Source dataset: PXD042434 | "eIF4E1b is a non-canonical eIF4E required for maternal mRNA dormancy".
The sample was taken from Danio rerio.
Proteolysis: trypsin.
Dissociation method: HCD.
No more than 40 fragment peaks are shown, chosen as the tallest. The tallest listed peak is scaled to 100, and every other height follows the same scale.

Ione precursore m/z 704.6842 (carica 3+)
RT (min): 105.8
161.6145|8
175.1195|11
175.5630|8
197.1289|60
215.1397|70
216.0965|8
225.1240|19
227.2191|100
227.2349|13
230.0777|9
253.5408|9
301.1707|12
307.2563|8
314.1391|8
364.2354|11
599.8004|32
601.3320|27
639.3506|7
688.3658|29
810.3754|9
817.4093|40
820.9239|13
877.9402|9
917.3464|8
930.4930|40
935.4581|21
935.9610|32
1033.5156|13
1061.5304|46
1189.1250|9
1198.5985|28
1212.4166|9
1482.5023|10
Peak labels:
175.12  y1
601.33  y5
301.17  y5 2+
688.37  y6
817.41  y7
930.49  y8
1061.53  y9
1198.60  y10
599.80  y10 2+
820.92  y14 2+
877.94  y15 2+
935.46  y16 2+
225.12  b2-H2O
215.14  a2
230.08  int DN
364.24  int LLH
935.96  y16 2+ M+1
Candidates, best first:
- EIDNSELLHMLESPESLR (confidence 99%)
Modified residues: none
Chemical formula: C89H146N24O33S
Monoisotopic mass: 2111.0205 Da
Error: +4.9 ppm
Share of listed intensity explained: 61%
Backbone bonds with an ion: 10 of 17
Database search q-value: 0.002
Neutral mass: 2111.031 Da
Specificity: one end was not made by the enzyme
Stretches of unproven order: E1-I2, S5-L8, P14-L17